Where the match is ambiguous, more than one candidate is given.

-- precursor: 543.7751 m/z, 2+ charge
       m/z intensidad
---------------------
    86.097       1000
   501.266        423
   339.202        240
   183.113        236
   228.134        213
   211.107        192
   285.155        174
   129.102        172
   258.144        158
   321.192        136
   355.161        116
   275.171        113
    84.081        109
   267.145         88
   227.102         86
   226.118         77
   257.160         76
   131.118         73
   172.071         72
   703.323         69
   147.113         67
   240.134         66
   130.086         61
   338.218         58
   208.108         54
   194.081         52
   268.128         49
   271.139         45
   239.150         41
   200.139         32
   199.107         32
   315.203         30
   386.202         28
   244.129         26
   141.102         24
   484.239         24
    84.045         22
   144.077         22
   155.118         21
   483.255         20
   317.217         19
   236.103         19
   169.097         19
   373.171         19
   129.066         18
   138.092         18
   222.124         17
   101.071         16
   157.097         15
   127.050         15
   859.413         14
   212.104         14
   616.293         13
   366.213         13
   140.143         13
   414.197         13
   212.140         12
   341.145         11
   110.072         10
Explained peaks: 147.113 (y1), 275.171 (y2), 501.266 (y4), 616.293 (y5), 703.323 (y6), 859.413 (y8), 228.134 (b2), 285.155 (b3), 129.102 (y1-H2O), 130.086 (y1-NH3), 258.144 (y2-NH3), 386.202 (y3-H2O), 483.255 (y4-H2O), 484.239 (y4-NH3), 211.107 (b2-NH3), 267.145 (b3-H2O), 268.128 (b3-NH3), 366.213 (b4-H2O), 200.139 (a2), 257.160 (a3), 144.077 (internal-NG-CO), 157.097 (internal-GV), 172.071 (internal-NG), 199.107 (internal-PE-CO), 226.118 (internal-GVS-H2O), 227.102 (internal-PE), 244.129 (internal-GVS), 271.139 (internal-NGV), 355.161 (internal-PEQ), 84.045 (E-H2O immonium), 84.081 (K-NH3 immonium), 86.097 (L/I immonium), 101.071 (Q immonium)
Peptide matches:
  LNGVSDPEQK | 99%
Modifications: none
Intensity explained: 74%
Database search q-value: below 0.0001
Protein: GMP synthase [glutamine-hydrolyzing] (guaA, A0A0B6AGB1)
Residues: 282-291
Organism: Priestia megaterium
Residues whose order the peaks leave open: L1-N2, P7-E8

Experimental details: Sample species: Priestia megaterium NBRC 15308 = ATCC 14581. Experimental condition: strain: NBRC 15308 (ATCC 14581). The peptides result from digestion with trypsin. The instrument used was Q Exactive.